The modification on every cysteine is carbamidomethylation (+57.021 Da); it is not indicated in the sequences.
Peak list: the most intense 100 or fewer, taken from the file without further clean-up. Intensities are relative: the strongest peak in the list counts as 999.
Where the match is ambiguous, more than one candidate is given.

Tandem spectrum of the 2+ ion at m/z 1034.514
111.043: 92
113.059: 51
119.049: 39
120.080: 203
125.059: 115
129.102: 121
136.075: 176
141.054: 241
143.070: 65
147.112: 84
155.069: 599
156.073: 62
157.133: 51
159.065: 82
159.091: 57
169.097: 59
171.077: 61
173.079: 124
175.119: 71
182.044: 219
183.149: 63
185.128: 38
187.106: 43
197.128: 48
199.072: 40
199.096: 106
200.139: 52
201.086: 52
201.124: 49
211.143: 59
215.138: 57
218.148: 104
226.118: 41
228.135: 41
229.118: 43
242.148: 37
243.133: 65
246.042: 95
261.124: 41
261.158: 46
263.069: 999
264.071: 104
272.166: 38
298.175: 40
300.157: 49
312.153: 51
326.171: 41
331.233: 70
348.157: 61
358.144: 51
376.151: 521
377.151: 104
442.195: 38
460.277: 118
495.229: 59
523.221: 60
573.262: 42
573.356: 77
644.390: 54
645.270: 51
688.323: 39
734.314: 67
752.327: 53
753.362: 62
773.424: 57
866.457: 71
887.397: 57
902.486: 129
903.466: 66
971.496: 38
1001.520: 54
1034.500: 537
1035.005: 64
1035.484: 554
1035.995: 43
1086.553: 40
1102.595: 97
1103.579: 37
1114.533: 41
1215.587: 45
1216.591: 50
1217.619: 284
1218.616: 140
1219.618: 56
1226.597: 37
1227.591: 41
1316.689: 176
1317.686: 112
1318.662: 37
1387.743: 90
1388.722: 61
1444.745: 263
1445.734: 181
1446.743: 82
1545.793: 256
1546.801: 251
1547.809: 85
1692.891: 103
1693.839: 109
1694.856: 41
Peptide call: DM(+15.99)LFTGAVDTVEEALEIAK
P(correct): 99%
Modifications: oxidation on M2
Elemental formula: C90H146N20O33S
Calculated mass: 2067.0082 Da
Share of listed intensity explained: 53%
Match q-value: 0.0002
Neutral mass: 2067.013 Da
Order taken from the database: D1-M2, T10-V11
Ions assigned: y1 +K = 147.112 | y2 +A = 218.148 | y3 +I = 331.233 | y4 +E = 460.277 | y5 +L = 573.356 | y6 +A = 644.390 | y7 +E = 773.424 | y8 +E = 902.486 | y10 +TV = 1102.595 | y11 +D = 1217.619 | y12 +V = 1316.689 | y13 +A = 1387.743 | y14 +G = 1444.745 | y15 +T = 1545.793 | y16 +F = 1692.891 | y17(2+) +L = 903.466 | b2 +DM(+15.99) = 263.069 | b3 +L = 376.151 | b4 +F = 523.221 | b7 +TGA = 752.327 | y1-H2O = 129.102 | y2-H2O = 200.139 | y2-NH3 = 201.124 | b2-CH4SO = 199.072 | b3-CH4SO = 312.153 | b3-H2O = 358.144 | b7-CH4SO = 688.323 | b7-H2O = 734.314 | a3 = 348.157 | a4 = 495.229 | int(AL-CO) = 157.133 | int(AL) = 185.128 | int(EA) = 201.086 | int(LE-CO) = 215.138 | int(GAV) = 228.135 | int(VE) = 229.118 | int(LE) = 243.133 | int(M(+15.99)L) = 261.124 | int(LF) = 261.158 | imm F = 120.080 | b2+i = 264.071 | b3+i = 377.151 | y11+i = 1218.616 | y11+2i = 1219.618 | y12+i = 1317.686 | y15+i = 1546.801 | y15+2i = 1547.809

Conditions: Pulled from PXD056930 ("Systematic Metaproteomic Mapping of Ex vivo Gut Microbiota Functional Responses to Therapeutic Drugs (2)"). Conditions of this sample: organism: human gut metagenome; material: feces (ex vivo cultured gut microbiota). Digestion enzyme: trypsin. The fragmentation method was HCD, and the measurements were made on Orbitrap Exploris 480.